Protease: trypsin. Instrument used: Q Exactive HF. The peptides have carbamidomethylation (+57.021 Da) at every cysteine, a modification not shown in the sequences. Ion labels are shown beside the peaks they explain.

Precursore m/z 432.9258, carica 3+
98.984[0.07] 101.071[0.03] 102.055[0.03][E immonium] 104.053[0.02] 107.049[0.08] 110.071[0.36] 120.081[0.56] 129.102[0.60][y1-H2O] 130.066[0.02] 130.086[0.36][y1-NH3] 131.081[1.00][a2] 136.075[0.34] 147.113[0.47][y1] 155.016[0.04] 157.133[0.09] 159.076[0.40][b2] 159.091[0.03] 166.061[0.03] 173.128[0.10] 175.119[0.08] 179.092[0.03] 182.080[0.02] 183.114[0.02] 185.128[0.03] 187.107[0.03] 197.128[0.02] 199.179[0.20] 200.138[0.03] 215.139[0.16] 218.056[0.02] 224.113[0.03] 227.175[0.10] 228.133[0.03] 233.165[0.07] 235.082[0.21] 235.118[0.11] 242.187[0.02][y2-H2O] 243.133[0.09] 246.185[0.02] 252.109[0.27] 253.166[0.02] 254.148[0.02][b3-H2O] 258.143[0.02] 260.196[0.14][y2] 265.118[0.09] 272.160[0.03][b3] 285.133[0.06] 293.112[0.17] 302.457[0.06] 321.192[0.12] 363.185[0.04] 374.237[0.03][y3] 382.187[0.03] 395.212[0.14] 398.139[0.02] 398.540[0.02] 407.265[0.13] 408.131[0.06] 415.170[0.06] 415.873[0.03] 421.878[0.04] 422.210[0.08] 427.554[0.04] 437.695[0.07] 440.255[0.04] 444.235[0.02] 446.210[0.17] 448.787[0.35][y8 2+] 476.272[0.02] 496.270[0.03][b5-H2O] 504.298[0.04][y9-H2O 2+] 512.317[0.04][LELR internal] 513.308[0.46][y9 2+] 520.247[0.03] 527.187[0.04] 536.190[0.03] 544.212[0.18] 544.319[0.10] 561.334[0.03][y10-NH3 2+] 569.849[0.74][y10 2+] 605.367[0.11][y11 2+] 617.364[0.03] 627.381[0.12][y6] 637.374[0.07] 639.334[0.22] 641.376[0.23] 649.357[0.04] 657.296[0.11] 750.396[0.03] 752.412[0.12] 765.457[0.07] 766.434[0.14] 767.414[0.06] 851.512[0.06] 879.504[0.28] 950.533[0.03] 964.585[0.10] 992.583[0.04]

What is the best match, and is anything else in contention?
1. SALELRPGVNIK	0.99
Looks chimeric with: NHYELPHFIK [z=3] - 252.109 (b2), 407.265 (y3), 415.170 (b3), 544.212 (b4), 544.319 (y4), 641.376 (y5), 657.296 (b5)